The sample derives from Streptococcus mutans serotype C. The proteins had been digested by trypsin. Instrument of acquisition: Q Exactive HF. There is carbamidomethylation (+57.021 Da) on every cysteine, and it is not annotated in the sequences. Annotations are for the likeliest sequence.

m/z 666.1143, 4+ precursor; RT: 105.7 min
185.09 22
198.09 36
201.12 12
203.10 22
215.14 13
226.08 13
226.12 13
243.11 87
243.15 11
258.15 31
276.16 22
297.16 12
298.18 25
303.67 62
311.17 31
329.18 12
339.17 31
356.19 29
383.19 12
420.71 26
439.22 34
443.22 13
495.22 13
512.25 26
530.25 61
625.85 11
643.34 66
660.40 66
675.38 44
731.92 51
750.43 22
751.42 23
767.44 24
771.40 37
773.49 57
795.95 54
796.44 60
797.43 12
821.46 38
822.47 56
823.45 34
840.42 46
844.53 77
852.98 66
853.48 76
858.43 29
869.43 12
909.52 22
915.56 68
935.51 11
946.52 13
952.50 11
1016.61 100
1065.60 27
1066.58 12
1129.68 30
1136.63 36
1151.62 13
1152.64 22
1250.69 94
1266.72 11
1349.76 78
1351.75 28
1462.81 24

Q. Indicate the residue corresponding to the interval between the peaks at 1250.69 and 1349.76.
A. Gap: 99.07 | Match: valine (V) | Residue mass: 99.07

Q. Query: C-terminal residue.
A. Lysine, i.e. K.

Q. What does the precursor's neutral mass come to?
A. 2660.428 Da; that is (m/z − 1.00728) times 4.

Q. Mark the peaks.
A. internal SI 201.12 | b2-NH3 226.12 | internal NGA 243.11 | b2 243.15 | y2-H2O 258.15 | y2 276.16 | internal KEA-H2O 311.17 | internal KEA 329.18 | internal NGAI 356.19 | b8-H2O 2+ 420.71 | y3 439.22 | b4 443.22 | b5-H2O 512.25 | b5 530.25 | y10 2+ 625.85 | b6 643.34 | y11 2+ 675.38 | y12 2+ 731.92 | y13 2+ 767.44 | b7 771.40 | y14 2+ 795.95 | y6 796.44 | b8-H2O 840.42 | y15 2+ 852.98 | y15 2+ iso1 853.48 | b8 858.43 | y7-NH3 935.51 | y8 1065.60 | y19 2+ 1066.58 | y9 1136.63 | y10 1250.69 | y11 1349.76

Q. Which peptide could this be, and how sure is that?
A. NKEASIQSVNGAIVNALRPFLYEK
ID confidence: very high, 99%

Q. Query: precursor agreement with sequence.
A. Since the calculated m/z is 666.1144, the error works out to -0.2 ppm.

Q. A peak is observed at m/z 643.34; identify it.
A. The peak at m/z 643.34 is the ion b6, which here means the first 6 residues (NKEASI), charge 1+.

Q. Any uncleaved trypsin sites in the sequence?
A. Count: 1. Location: after K2.

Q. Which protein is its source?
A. Ribonuclease J (rnj, A0AAX1K145), residues 520 to 543.